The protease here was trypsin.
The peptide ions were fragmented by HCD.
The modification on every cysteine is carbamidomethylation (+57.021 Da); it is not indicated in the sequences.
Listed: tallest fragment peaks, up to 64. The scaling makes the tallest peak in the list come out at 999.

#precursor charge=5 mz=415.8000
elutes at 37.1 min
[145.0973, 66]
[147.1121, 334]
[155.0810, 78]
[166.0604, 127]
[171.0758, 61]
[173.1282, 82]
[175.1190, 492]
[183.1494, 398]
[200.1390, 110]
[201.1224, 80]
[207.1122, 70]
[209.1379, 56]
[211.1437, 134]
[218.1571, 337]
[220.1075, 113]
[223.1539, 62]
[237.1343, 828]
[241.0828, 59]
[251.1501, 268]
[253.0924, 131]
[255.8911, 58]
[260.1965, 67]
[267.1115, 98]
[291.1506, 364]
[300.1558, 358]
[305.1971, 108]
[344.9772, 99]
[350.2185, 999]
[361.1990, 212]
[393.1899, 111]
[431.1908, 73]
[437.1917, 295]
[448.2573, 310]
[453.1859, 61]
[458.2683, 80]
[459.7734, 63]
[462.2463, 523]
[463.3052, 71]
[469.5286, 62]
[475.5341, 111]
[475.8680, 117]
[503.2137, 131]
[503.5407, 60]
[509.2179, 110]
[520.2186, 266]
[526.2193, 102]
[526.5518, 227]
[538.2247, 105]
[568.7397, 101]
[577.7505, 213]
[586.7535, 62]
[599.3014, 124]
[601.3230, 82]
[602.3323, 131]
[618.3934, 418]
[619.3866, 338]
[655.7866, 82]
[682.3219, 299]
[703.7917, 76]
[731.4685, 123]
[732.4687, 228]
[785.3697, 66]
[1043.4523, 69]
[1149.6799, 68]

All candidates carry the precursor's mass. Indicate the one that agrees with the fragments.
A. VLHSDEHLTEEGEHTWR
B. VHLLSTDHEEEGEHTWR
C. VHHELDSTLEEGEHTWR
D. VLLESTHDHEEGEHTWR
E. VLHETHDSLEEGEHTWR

B

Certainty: strong
Fragment matches:
- y1, 175.12
- y2, 361.20
- y3, 462.25
- y4, 599.30
- y4^2+, 300.16
- y6, 785.37
- y6^2+, 393.19
- y8, 1043.45
- y9^2+, 586.75
- y10^3+, 437.19
- y11^3+, 475.53
- y12^3+, 509.22
- y13^3+, 538.22
- b2, 237.13
- b3, 350.22
- b4, 463.31
- y4-H2O^2+, 291.15
- y9-H2O^2+, 577.75
- y11-H2O^2+, 703.79
- b4-H2O^2+, 223.15
- a2, 209.14
- int LS-CO, 173.13
- int LS, 201.12
- int HL, 251.15
- int DH, 253.09
- int HE, 267.11
- y11^3+ iso1, 475.87